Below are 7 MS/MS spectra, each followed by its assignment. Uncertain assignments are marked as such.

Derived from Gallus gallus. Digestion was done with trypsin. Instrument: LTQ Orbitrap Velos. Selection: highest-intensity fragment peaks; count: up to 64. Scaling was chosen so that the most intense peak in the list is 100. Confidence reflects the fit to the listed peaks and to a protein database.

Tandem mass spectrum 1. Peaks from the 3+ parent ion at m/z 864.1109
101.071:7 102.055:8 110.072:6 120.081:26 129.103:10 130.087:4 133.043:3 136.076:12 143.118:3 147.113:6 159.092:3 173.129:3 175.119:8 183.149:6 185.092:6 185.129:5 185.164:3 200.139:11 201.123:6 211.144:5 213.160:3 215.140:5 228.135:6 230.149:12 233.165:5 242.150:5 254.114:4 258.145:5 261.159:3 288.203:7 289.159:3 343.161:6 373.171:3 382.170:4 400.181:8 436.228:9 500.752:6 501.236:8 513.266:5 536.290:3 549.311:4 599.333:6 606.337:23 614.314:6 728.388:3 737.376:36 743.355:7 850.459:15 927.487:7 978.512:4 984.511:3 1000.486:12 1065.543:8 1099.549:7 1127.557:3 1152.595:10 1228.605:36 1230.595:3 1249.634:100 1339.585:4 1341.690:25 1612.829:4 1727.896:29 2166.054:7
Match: [Carbamidomethyl]-SLDQLEKEVELPSSQLMGLFNR
Reliability: 65%
Also possible: SLD[Carbamidomethyl]QLEKEVELPSSQLMGLFNR (prob. 5%)
Same sequence; the site is what is uncertain.
Assigned peaks (first sequence): 175.119 y1, 289.159 y2, 436.228 y3, 549.311 y4, 606.337 y5, 737.376 y6, 850.459 y7, 978.512 y8, 1065.543 y9, 1152.595 y10, 1249.634 y11, 258.145 b2, 373.171 b3, 501.236 b4, 614.314 b5, 743.355 b6, 1000.486 b8, 500.752 b8++, 1099.549 b9, 1228.605 b10, 1341.690 b11, 1612.829 b14, 927.487 b16++, 230.149 a2, 183.149 internal LP-CO, 185.092 internal PS, 211.144 internal LP, 233.165 internal LF-CO, 242.150 internal QL, 261.159 internal LF, 400.181 internal PSSQ, 513.266 internal PSSQL, 101.071 imm Q, 102.055 imm E, 120.081 imm F

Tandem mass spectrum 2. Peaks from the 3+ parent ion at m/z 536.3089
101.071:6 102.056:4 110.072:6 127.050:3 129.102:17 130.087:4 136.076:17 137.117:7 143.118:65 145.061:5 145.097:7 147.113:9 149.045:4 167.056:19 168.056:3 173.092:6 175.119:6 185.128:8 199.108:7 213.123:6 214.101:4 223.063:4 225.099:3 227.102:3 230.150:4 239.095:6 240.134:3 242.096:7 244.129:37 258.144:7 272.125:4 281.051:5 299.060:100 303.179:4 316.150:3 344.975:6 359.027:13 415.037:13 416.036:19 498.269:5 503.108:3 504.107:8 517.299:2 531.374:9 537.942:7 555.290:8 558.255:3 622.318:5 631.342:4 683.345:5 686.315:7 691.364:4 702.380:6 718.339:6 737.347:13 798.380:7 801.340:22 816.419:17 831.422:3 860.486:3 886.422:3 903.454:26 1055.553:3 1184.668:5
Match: TANK[Label:13C(6)15N(2)]PVQEAEPLK[Label:13C(6)15N(2)]R[Label:13C(6)15N(4)]
Reliability: 25%
Assigned peaks: 185.128 y1, 531.374 y4, 860.486 y7, 1184.668 y10, 173.092 b2, 145.097 a2, 101.071 imm Q, 102.056 imm E

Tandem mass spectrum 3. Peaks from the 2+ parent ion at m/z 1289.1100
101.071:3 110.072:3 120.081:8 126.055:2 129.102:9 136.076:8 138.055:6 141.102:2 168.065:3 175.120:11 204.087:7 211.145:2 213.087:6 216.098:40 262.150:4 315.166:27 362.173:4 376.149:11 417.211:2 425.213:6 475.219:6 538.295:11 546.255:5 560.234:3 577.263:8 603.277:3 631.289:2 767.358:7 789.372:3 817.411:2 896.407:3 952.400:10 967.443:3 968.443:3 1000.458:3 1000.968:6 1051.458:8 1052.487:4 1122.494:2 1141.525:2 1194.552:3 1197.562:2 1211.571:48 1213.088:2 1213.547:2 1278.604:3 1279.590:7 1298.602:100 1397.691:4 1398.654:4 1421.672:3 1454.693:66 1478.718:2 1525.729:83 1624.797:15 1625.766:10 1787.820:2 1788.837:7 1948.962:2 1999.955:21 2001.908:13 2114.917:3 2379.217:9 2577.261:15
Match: TNVFDPDYVAGVSPFAENDIYSR as its M+1 isotope
Reliability: 99%
Calculated mass: 2575.1867 Da
Bonds covered: 16 of 22
Order not fixed by the main ion series: T1-N2, F4-D5, P6-Y8, P14-F15, N18-D19
Assigned peaks: 175.120 y1, 262.150 y2, 425.213 y3, 538.295 y4, 767.358 y6, 896.407 y7, 967.443 y8, 1211.571 y10, 1298.602 y11, 1397.691 y12, 1454.693 y13, 1525.729 y14, 1624.797 y15, 1999.955 y18, 1000.458 y18++, 216.098 b2, 315.166 b3, 577.263 b5, 952.400 b8, 1051.458 b9, 1122.494 b10, 1278.604 b12, 1194.552 y10-NH3, 560.234 b5-NH3, 1279.590 precursor-H2O++, 213.087 internal DP, 362.173 internal VFD, 376.149 internal PDY, 475.219 internal PDYV, 546.255 internal PDYVA, 603.277 internal PDYVAG, 120.081 imm F, 136.076 imm Y, 968.443 y8 M+1, 1000.968 y18++ M+1

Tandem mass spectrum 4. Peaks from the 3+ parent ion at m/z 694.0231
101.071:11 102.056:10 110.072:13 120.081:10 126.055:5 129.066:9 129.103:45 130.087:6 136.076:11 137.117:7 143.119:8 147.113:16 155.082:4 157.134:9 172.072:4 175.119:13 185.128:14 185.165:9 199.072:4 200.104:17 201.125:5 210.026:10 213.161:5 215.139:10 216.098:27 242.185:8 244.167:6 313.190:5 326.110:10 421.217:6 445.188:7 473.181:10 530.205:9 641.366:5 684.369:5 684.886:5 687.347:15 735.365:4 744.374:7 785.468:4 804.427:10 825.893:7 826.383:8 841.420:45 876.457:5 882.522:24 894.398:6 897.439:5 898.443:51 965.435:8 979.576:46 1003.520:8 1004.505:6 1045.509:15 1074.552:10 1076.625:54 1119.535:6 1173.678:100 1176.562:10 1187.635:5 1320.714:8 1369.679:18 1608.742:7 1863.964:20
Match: TNLDESVM[Oxidation]PPPPPQTGVKR as its M+1 isotope
Reliability: 90%
Calculated mass: 2078.0466 Da
Bonds covered: 8 of 18
Order not fixed by the main ion series: T1-N2, L3-V7, P13-K18
Assigned peaks: 175.119 y1, 785.468 y7, 882.522 y8, 979.576 y9, 1076.625 y10, 1173.678 y11, 1320.714 y12, 1863.964 y17, 216.098 b2, 199.072 b2-NH3, 101.071 imm Q, 102.056 imm E

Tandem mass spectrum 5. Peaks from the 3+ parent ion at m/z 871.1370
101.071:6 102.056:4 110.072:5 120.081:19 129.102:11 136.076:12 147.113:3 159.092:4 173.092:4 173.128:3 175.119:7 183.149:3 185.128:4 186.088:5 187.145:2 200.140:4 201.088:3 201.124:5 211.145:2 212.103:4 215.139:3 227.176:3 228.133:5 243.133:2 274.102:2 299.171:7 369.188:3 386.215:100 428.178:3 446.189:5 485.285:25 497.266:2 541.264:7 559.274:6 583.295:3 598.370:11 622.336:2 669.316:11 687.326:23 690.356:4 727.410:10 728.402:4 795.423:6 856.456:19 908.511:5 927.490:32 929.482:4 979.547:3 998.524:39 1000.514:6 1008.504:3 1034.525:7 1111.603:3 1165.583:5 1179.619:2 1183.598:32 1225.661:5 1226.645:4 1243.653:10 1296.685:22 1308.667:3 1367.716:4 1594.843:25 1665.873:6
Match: VC[Carbamidomethyl]VLSPLQTKDAIFTLSAMTSGIR as its M+3 isotope
Reliability: 40%
Assigned peaks: 175.119 y1, 1183.598 y11, 1296.685 y12, 1367.716 y13, 856.456 y16++, 998.524 b9, 1165.583 y11-H2O, 583.295 y11-H2O++, 101.071 imm Q, 120.081 imm F

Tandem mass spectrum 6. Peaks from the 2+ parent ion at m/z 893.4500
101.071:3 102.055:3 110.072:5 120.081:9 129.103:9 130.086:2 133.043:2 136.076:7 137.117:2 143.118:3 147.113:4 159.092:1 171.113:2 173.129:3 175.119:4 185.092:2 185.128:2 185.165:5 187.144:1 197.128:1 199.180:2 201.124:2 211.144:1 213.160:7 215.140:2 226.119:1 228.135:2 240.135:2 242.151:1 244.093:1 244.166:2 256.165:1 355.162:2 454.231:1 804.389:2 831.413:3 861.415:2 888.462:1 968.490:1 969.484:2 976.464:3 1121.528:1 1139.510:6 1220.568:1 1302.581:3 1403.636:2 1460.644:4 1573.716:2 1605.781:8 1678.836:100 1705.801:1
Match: VLIGTYYDNFC[Carbamidomethyl]AIAR[Label:13C(6)15N(4)]
Reliability: 99%
Calculated mass: 1784.8795 Da
Error: +3.3 ppm
Bonds covered: 9 of 14
Order not fixed by the main ion series: V1-L2, N9-I13
Assigned peaks: 185.128 y1, 256.165 y2, 861.415 y7, 976.464 y8, 1139.510 y9, 1302.581 y10, 1403.636 y11, 1460.644 y12, 1573.716 y13, 213.160 b2, 1121.528 y9-H2O, 185.165 a2, 120.081 imm F, 133.043 imm C(cam), 136.076 imm Y

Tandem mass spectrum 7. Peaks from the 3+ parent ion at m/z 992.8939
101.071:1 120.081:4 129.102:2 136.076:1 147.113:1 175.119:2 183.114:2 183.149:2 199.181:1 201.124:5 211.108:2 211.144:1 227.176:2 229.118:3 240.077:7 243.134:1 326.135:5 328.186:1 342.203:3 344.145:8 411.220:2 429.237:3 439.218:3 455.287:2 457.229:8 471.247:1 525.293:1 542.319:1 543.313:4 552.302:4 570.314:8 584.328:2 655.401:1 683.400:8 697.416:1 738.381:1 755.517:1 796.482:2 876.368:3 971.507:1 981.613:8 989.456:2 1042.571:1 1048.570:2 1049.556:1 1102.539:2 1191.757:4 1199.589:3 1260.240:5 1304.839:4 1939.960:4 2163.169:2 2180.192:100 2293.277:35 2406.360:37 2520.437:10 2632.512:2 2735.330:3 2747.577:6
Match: EVDILLLPAC[Carbamidomethyl]FREDLPIPEGILLALR as its M+1 isotope
Reliability: 60%
Also possible: EVDILLLPAC[Carbamidomethyl]FREDLPLPEGILLALR as its M+1 isotope (prob. 30%)
The I/L forms fit the peaks equally well.
Assigned peaks (first sequence): 175.119 y1, 755.517 y7, 981.613 y9, 1191.757 y11, 1304.839 y12, 2180.192 y19, 2293.277 y20, 2406.360 y21, 1260.240 y22++, 2632.512 y23, 2747.577 y24, 229.118 b2, 344.145 b3, 457.229 b4, 570.314 b5, 683.400 b6, 796.482 b7, 2163.169 y19-NH3, 211.108 b2-H2O, 326.135 b3-H2O, 439.218 b4-H2O, 552.302 b5-H2O, 201.124 a2, 429.237 a4, 542.319 a5, 655.401 a6, 183.149 internal LP-CO, 199.181 internal IL-CO, 211.144 internal LP, 227.176 internal IL, 328.186 internal VDI, 342.203 internal DIL, 455.287 internal DILL, 120.081 imm F